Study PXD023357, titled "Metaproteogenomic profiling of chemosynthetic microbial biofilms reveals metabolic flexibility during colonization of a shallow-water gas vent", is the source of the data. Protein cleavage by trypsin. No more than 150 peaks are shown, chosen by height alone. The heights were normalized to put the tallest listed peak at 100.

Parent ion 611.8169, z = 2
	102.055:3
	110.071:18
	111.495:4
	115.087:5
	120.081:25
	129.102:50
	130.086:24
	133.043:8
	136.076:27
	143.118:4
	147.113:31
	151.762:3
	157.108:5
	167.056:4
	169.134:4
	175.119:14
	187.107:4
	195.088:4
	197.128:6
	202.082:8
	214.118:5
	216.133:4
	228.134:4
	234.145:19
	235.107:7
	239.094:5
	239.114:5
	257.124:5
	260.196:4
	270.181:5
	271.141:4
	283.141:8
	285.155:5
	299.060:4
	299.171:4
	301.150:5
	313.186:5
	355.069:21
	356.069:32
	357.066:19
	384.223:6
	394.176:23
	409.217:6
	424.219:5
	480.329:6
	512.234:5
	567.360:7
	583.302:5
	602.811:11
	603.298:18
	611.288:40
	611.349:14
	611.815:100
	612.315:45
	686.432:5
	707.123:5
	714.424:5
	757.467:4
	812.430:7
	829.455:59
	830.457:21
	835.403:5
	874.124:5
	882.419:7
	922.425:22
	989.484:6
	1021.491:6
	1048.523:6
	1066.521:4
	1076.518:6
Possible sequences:
* RPILSFDC(cam)SK | 99%
Theoretical neutral mass: 1221.6176 Da; Precursor error: +1.4 ppm; Matched intensity: 55%; Bonds covered: 7 of 9; Observed mass: 1221.619 Da; Residues whose order the peaks leave open: P2-L4
Identified fragments:
120.081 imm(F)
129.102 y1-H2O
130.086 y1-NH3
133.043 imm(C(cam))
147.113 y1
216.133 y2-H2O
234.145 y2
394.176 y3
480.329 b4
567.360 b5
602.811 p-H2O++
603.298 p-NH3++
611.815 p++
612.315 p++ M+1
686.432 a6
714.424 b6
812.430 b7-NH3
829.455 b7
830.457 b7 M+1
989.484 b8
1048.523 a9
1066.521 y9
1076.518 b9